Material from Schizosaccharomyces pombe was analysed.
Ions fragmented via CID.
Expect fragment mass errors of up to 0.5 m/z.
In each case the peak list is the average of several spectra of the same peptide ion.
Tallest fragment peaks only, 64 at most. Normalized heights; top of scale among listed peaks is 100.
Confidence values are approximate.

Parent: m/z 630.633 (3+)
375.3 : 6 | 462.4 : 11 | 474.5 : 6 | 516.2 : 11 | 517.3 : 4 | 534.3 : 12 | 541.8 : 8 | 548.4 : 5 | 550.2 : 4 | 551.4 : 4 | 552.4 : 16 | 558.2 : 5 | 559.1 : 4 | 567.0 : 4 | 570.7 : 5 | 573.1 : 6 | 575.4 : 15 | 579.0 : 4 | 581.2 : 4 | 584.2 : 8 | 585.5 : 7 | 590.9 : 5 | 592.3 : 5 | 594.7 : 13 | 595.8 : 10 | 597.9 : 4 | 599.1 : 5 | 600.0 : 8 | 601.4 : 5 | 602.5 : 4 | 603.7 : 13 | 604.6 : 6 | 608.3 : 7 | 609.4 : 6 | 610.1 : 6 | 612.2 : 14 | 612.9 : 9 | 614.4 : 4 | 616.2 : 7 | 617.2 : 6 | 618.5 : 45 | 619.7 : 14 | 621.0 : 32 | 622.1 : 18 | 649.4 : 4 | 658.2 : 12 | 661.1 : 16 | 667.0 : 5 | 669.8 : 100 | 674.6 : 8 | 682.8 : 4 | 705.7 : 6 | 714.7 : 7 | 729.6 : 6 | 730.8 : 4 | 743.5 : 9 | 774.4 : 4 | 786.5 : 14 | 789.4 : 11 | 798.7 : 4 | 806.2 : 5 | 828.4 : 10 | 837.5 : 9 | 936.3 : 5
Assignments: 375.3 y3 | 462.4 y4 | 575.4 y5 | 674.6 y6 | 621.0 y11++ | 669.8 y12++ | 743.5 y13++ | 837.5 y15++ | 552.4 b5 | 661.1 y12-H2O++ | 534.3 b5-H2O | 789.4 y7 or b8-H2O
What it could be: {"TDSTFPTGFM(+15.99)DVISVEK": "99%"}
Mods: oxidation on M10; Bond coverage: 8 of 16; Residues whose order the peaks leave open: T1-D2, S3-T4, T7-D11, V15-K17